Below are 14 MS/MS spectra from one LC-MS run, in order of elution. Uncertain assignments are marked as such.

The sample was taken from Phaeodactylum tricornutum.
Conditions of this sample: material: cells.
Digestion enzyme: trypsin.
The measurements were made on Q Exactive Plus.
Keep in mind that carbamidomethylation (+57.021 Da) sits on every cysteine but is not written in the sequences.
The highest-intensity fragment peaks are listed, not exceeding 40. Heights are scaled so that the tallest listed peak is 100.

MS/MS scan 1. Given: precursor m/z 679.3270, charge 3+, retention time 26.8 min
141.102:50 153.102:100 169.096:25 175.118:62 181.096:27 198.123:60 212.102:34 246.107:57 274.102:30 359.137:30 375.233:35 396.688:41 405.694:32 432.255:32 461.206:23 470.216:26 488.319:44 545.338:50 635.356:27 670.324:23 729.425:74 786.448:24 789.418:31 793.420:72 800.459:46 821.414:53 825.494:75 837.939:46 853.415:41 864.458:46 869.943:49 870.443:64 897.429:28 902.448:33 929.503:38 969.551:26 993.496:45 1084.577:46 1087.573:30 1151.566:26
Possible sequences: none found
Measured neutral mass: 2034.959 Da

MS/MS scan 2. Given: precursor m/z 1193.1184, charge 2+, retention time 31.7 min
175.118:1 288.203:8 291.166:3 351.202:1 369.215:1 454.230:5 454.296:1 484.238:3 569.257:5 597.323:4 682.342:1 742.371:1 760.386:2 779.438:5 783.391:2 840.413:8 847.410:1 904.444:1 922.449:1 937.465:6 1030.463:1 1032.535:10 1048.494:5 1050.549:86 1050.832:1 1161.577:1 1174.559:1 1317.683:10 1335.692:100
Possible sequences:
* EYVRNLSDVGFQFERLVTGR: speculative
Measured neutral mass: 2384.222 Da
Ion assignments:
y1: 175.118

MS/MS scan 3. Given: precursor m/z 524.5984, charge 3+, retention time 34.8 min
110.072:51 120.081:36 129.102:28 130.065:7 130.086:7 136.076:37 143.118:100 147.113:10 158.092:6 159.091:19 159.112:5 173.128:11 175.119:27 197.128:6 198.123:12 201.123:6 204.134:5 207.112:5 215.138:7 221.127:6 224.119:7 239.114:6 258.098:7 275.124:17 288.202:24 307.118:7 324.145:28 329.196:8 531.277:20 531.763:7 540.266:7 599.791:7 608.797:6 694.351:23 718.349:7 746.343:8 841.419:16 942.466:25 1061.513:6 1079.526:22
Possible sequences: unassigned
Measured neutral mass: 1570.773 Da

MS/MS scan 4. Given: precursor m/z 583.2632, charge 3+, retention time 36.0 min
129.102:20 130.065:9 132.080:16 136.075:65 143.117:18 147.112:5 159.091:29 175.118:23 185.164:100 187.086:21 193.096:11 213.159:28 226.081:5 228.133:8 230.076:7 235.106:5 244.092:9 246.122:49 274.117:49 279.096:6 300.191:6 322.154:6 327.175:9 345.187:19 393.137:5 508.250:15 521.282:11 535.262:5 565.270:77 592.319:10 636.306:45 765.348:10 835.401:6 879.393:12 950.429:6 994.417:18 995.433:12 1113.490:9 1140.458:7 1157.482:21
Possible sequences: none found
Measured neutral mass: 1746.768 Da

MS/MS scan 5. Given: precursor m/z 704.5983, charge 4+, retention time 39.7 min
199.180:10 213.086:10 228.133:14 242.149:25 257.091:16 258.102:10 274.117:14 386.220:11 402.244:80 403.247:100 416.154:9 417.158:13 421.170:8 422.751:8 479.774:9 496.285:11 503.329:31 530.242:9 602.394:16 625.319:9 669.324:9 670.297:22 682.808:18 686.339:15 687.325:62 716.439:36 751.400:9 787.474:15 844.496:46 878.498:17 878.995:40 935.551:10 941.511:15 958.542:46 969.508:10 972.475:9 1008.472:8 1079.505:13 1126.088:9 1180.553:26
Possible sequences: no reliable match
Measured neutral mass: 2814.364 Da

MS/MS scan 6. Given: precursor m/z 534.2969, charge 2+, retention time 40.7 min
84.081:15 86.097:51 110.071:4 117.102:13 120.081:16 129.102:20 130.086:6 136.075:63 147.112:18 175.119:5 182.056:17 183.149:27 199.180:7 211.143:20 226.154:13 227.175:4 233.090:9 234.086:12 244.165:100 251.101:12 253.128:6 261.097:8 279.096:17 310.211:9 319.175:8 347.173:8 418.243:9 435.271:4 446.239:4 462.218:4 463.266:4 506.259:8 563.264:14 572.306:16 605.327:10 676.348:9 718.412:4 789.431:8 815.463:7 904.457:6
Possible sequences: no peptide assigned
Measured neutral mass: 1066.579 Da

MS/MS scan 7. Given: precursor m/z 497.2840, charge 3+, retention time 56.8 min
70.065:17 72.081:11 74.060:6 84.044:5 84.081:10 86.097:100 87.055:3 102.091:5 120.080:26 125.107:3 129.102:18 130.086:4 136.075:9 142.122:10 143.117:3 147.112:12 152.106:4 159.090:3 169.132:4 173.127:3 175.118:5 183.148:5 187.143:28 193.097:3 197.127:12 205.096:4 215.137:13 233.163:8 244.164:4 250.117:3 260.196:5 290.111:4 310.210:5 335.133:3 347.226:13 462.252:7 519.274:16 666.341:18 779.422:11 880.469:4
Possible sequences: unknown
Measured neutral mass: 1488.830 Da

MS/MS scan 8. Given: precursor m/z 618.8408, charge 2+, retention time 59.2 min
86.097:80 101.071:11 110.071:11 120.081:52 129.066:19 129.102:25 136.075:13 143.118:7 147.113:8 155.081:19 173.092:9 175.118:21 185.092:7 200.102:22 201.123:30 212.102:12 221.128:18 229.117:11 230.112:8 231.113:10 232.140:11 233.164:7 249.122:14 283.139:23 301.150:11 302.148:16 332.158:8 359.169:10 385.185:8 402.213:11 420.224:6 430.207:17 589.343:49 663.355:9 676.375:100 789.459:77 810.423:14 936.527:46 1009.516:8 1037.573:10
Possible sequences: not identified
Measured neutral mass: 1235.667 Da

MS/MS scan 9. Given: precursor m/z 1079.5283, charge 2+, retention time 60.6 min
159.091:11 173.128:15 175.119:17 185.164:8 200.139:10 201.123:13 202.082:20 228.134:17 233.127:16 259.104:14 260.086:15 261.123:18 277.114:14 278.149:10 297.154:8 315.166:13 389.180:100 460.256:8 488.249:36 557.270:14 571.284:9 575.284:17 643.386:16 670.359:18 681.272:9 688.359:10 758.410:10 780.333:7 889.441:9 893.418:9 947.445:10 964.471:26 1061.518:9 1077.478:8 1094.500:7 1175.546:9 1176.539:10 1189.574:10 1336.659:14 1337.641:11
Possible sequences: no confident match
Measured neutral mass: 2157.042 Da

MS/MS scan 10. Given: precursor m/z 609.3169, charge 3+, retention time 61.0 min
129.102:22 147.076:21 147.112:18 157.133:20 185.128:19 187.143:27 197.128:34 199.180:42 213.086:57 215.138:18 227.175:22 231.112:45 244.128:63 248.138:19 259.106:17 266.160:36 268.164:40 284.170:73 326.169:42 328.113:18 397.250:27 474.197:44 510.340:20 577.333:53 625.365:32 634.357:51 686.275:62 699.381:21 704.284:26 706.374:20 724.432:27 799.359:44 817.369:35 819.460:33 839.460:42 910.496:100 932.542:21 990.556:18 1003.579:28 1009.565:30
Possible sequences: no confident match
Measured neutral mass: 1824.929 Da

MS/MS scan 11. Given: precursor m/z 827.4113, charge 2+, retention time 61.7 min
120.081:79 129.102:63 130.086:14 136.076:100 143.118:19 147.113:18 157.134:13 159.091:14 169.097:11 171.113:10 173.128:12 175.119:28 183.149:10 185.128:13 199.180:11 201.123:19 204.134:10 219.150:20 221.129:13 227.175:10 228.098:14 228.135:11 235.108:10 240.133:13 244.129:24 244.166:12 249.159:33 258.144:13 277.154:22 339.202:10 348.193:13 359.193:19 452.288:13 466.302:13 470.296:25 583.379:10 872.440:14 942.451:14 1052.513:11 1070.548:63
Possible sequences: unassigned
Measured neutral mass: 1652.808 Da

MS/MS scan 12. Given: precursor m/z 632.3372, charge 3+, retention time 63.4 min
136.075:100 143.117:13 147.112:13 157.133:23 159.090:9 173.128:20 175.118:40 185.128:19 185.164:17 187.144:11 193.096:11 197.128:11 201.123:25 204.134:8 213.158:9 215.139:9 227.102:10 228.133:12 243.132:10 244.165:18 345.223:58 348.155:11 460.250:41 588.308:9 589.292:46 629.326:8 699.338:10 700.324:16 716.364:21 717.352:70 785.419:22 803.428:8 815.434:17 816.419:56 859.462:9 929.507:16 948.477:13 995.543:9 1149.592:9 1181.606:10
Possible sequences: no peptide assigned
Measured neutral mass: 1893.990 Da

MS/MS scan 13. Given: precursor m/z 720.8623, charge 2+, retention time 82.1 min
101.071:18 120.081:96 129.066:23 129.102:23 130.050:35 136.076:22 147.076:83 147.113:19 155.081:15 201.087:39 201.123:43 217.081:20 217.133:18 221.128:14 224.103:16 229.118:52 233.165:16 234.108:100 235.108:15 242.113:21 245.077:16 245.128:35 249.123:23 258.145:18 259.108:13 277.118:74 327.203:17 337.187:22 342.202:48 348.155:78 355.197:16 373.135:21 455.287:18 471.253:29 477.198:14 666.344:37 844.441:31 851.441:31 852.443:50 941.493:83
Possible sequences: not identified
Measured neutral mass: 1439.710 Da

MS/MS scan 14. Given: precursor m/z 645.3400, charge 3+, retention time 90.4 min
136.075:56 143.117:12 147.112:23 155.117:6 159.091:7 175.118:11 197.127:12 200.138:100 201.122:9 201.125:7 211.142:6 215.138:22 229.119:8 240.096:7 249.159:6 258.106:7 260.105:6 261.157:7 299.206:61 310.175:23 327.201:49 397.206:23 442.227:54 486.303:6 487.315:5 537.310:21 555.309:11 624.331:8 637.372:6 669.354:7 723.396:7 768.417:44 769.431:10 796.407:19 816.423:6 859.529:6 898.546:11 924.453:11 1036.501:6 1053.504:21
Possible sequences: no peptide assigned
Measured neutral mass: 1932.998 Da